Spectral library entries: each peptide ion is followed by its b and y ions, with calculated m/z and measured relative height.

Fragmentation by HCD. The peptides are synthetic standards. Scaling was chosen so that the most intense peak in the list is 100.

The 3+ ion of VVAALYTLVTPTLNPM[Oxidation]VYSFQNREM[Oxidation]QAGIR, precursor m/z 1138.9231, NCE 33
175.12	62	y1
199.14	48	b2
270.18	100	b3
341.22	98	b4
416.26	6	y4
454.30	51	b5
544.32	13	y5
617.37	21	b6
718.41	19	b7
831.50	20	b8
979.96	8	y16^2
1192.58	47	y20^2
1243.10	34	y21^2
1292.64	27	y22^2
1349.18	11	y23^2
1399.70	21	y24^2

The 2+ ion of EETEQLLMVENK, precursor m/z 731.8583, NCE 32
147.11	23	y1
259.09	43	b2
261.16	78	y2
390.20	59	y3
489.18	5	b4
489.27	78	y4
552.29	3	y9^2
617.24	7	b5
620.31	97	y5
730.33	9	b6
733.39	100	y6
843.41	5	b7
846.48	65	y7
974.53	32	y8
1103.58	21	y9
1204.62	30	y10

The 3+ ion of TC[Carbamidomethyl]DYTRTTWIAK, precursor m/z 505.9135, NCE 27
147.11	14	y1
218.15	12	y2
262.09	11	b2
331.23	3	y3
377.11	2	b3
399.17	1	b6^2
449.69	1	b7^2
488.78	6	y8^2
517.31	4	y4
570.31	20	y9^2
593.25	3	b9^2
627.83	100	y10^2
707.84	66	y11^2
999.42	1	b8
1185.50	2	b9

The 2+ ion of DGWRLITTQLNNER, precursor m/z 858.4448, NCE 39
173.06	2	b2
175.12	40	y1
304.16	4	y2
359.14	11	b3
418.20	6	y3
421.73	1	b7^2
515.24	18	b4
532.25	6	y4
628.32	8	b5
645.33	6	y5
679.38	4	y11^2
741.40	9	b6
772.42	3	y12^2
773.39	8	y6
800.93	100	y13^2
842.45	5	b7
874.44	13	y7
943.50	5	b8
975.49	39	y8
1071.56	13	b9
1088.57	26	y9
1184.64	7	b10
1201.65	27	y10
1298.69	4	b11
1412.73	2	b12
1541.77	2	b13

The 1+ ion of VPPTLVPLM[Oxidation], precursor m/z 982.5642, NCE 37
166.05	18	y1
197.13	18	b2
279.14	17	y2
294.18	12	b3
376.19	34	y3
395.23	7	b4
475.26	4	y4
508.31	100	b5
607.38	14	b6
704.43	1	b7
883.50	1	y8

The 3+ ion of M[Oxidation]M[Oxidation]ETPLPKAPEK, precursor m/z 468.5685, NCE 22
147.11	27	y1
295.08	23	b2
335.20	77	y6^2
373.21	7	y3
424.12	7	b3
440.27	29	y8^2
444.25	13	y4
490.79	93	y9^2
516.25	8	b9^2
525.17	43	b4
555.31	78	y10^2
572.34	7	y5
622.22	17	b5
628.83	25	y11^2
629.30	34	b11^2
669.39	100	y6
735.31	26	b6
879.53	6	y8
1031.49	4	b9

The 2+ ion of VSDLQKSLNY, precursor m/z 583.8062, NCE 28
182.08	100	y1
187.11	38	b2
296.12	29	y2
302.13	47	b3
409.21	3	y3
415.22	11	b4
433.24	4	y7^2
493.27	8	b9^2
496.24	3	y4
534.27	3	y9^2
543.28	14	b5
624.34	37	y5
671.37	6	b6
752.39	45	y6
758.40	12	b7
865.48	23	y7
871.49	24	b8
980.50	55	y8
1067.54	53	y9

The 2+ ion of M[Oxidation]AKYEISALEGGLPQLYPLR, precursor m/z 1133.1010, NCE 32
175.12	25	y1
219.08	48	b2
347.17	31	b3
385.26	96	y3
510.24	49	b4
548.32	40	y4
639.28	42	b5
661.40	19	y5
752.36	38	b6
839.40	20	b7
886.51	100	y7
989.50	15	b18^2
1056.62	25	y9
1113.64	98	y10
1242.68	61	y11
1355.77	53	y12
1426.81	33	y13
1513.84	81	y14
1626.92	23	y15
1978.00	17	b18